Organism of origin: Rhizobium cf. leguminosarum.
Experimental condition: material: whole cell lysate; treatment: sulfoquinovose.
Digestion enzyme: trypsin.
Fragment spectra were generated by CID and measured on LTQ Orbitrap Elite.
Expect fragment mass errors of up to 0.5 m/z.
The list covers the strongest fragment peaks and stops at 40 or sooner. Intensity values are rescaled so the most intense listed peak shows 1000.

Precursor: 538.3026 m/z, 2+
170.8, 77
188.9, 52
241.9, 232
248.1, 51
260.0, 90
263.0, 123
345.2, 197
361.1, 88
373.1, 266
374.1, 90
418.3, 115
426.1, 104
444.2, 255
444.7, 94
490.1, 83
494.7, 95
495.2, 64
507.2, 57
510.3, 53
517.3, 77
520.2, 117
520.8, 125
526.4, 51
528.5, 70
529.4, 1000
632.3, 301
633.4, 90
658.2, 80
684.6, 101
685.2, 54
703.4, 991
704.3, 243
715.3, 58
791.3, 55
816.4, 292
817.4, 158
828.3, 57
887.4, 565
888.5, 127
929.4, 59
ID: STAIADVGLTK 99%
Modified residues: none | Formula: C46H82N12O17 | Explained intensity: 86% | Backbone bonds with an ion: 10 of 10 | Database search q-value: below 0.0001 | Observed mass: 1074.591 Da
Annotated peaks: b(2)+ at 188.9 | b(3)-H2O+ at 241.9 | y(2)+ at 248.1 | b(3)+ at 260.0 | a(4)+ at 345.2 | y(3)+ at 361.1 | b(4)+ at 373.1 | b(4)+ isotope at 374.1 | y(4)+ at 418.3 | b(5)-H2O+ at 426.1 | b(5)+ at 444.2 | y(9)++ at 444.7 | y(10)++ at 494.7 | y(5)+ at 517.3 | parent-H2O++ at 529.4 | y(6)+ at 632.3 | y(6)+ isotope at 633.4 | b(7)+ at 658.2 | y(7)-H2O+ at 685.2 | y(7)+ at 703.4 | y(7)+ isotope at 704.3 | b(8)+ at 715.3 | y(8)+ at 816.4 | y(8)+ isotope at 817.4 | b(9)+ at 828.3 | y(9)+ at 887.4 | y(9)+ isotope at 888.5 | b(10)+ at 929.4